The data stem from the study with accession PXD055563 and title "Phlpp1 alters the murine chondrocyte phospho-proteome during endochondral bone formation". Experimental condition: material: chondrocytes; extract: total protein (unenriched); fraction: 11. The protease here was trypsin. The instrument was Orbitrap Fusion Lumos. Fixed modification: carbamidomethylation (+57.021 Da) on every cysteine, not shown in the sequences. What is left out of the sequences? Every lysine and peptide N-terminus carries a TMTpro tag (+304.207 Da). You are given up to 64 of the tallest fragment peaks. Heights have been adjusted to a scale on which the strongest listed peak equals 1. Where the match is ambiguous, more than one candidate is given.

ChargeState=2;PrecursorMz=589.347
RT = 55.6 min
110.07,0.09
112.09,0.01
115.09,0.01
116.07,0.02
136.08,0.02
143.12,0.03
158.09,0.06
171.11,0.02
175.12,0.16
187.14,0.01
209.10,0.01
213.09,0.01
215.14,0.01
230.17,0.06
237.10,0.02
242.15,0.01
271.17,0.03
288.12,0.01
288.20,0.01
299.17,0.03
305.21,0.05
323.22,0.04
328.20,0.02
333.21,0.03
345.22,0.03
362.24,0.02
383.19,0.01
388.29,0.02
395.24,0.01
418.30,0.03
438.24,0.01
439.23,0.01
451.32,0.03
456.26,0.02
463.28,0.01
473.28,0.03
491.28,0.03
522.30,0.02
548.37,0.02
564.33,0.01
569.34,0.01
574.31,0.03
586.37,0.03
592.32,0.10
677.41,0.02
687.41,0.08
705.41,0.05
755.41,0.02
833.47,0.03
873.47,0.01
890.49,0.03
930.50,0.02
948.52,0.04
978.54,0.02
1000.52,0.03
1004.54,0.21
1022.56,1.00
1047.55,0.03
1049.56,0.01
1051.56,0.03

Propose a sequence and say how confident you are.
GETLQGLR
P(correct): 99%

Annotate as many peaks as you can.
y1 = 175.12 | b3 = 592.32 | y6 = 687.41 | y1-NH3 = 158.09 | tag ion = 305.21 | b4 = 705.41 | y3 = 345.22 | b2 = 491.28 | internal LQG = 299.17 | y2-NH3 = 271.17 | b6 = 890.49 | b5 = 833.47 | y4 = 473.28 | y5 = 586.37 | b3-H2O = 574.31 | y4-NH3 = 456.26 | y3-NH3 = 328.20 | a4 = 677.41 | b1 = 362.24 | y2 = 288.20 | imm. R-NH3 = 112.09 | a3 = 564.33 | a2 = 463.28 | y5-NH3 = 569.34